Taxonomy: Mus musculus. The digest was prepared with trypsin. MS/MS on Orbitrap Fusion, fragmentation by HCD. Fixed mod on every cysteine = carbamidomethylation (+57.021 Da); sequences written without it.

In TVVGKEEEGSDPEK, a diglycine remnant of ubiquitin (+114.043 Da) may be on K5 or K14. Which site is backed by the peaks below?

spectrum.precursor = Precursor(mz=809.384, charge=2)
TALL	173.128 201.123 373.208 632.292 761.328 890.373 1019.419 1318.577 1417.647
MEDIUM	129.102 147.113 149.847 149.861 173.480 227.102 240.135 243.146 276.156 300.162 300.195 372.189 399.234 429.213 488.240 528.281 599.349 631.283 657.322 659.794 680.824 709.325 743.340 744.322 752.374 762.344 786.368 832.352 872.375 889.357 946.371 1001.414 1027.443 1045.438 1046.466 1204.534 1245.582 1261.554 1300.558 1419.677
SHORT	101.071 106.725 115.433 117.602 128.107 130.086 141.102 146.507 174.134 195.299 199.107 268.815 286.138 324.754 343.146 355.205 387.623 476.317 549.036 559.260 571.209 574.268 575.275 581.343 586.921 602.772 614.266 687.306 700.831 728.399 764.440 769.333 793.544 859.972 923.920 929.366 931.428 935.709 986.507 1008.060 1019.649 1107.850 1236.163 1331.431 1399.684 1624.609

The answer is K5, corresponding to TVVGK(gg)EEEGSDPEK. Judged by y3+ at 373.208, y8+ at 890.373 and y9+ at 1019.419, the fit is to K5 and not to K14.

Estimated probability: 0.99
Fragment annotation: 129.10: y1-H2O+, 130.09: y1-NH3+, 147.11: y1+, 173.13: a2+, 174.13: a2+ iso1, 199.11: int PE-CO, 201.12: b2+, 227.10: int PE, 276.16: y2+, 300.20: b3+, 355.21: y3-H2O+, 372.19: int K(gg)E, 373.21: y3+, 399.23: int VGK(gg), 429.21: int GK(gg)E, 488.24: y4+, 528.28: int VGK(gg)E, 575.28: y5+, 581.34: b5-H2O+, 599.35: b5+, 631.28: y10++, 632.29: y6+, 659.79: y11++, 709.33: y12++, 728.40: b6+, 761.33: y7+, 872.38: y8-H2O+, 890.37: y8+, 1001.41: y9-H2O+, 1019.42: y9+, 1245.58: b11+, 1261.55: y10+, 1300.56: y11-H2O+, 1318.58: y11+, 1417.65: y12+